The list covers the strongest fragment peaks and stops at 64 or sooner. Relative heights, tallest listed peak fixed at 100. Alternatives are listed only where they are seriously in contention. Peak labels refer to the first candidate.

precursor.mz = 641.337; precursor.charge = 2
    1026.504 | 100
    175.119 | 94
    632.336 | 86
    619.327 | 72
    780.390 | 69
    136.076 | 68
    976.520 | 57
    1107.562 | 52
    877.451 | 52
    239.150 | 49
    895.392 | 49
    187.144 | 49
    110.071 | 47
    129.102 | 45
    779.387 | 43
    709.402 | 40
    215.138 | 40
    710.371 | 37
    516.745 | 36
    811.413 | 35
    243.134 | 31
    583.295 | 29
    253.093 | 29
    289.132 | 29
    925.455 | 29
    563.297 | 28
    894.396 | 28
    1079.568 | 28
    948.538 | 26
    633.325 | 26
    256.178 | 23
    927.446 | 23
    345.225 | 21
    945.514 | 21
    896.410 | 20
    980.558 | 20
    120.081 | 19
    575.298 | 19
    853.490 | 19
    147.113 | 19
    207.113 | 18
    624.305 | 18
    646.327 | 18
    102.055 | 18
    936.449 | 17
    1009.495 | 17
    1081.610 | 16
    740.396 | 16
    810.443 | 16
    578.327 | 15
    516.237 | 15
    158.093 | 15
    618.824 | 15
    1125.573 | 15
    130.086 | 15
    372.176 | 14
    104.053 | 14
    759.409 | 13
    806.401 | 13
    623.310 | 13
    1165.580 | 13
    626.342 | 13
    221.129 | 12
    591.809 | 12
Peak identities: 175.12 y1 +R; 563.30 y5; 710.37 y6 +F; 811.41 y7 +T; 925.46 y8 +N; 1026.50 y9 +T; 591.81 y10^2+ +R; 256.18 b2 +VR; 877.45 b8; 976.52 b9 +V; 1107.56 b10 +M; 158.09 y1-NH3; 289.13 y2-NH3; 1165.58 y10-NH3; 583.30 y10-NH3^2+; 239.15 b2-NH3; 1079.57 a10; 632.34 prec-H2O^2+; 104.05 imm. M; 120.08 imm. F
Proposed sequence: VRTNTFSAVMR, 0.90
Modifications: none | Formula: C54H92N18O16S | Calculated mass: 1280.6659 Da | Intensity explained: 41% | Cleavages seen: 9 of 10 | Observed mass: 1280.659 Da | Order not shown by the fragments: S7-A8

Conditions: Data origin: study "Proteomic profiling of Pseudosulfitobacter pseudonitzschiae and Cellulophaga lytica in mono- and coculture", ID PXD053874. Species listed for the study: Cellulophaga lytica and Pseudosulfitobacter pseudonitzschiae. The sample: material: cells from agar colonies; medium: RMAR agar (1.2% agar). The digestion used trypsin. Fragmentation was carried out by HCD, with Orbitrap Exploris 480 as the instrument.